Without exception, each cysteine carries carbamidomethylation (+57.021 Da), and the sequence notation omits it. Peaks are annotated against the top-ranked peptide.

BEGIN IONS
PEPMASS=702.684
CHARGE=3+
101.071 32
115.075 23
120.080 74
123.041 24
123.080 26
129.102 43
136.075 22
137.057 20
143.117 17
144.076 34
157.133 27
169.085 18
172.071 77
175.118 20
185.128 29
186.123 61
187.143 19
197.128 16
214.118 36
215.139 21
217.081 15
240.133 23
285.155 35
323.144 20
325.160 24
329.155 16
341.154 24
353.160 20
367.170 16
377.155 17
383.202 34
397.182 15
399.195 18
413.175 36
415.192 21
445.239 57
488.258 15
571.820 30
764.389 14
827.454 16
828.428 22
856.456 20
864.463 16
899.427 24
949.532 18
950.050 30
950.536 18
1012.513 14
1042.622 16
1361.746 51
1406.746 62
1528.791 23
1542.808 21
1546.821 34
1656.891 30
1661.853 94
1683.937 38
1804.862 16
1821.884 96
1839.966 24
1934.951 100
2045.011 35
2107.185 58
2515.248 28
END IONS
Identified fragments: y1 +R = 175.118; y9 = 1042.622; y12 +GFD = 1361.746; y14 +NA = 1546.821; y15 +D = 1661.853; y16 +C = 1821.884; y17 +L = 1934.951; b1 +[+43.0058]-Q = 172.071; b2 +L = 285.155; y16-NH3 = 1804.862; a1 = 144.076; imm. Q = 101.071; imm. F = 120.080
Sequence: [+43.0058]-QLCDNAGFDATNILNKLR
Confidence: 40%
Not ruled out: another sequence or form [60%]

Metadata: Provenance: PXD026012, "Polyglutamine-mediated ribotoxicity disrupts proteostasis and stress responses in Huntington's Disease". Species in the dataset: Homo sapiens and Mus musculus. Proteins were digested with trypsin. Where isotope peaks gave a fragment's charge, it was converted to its singly charged m/z.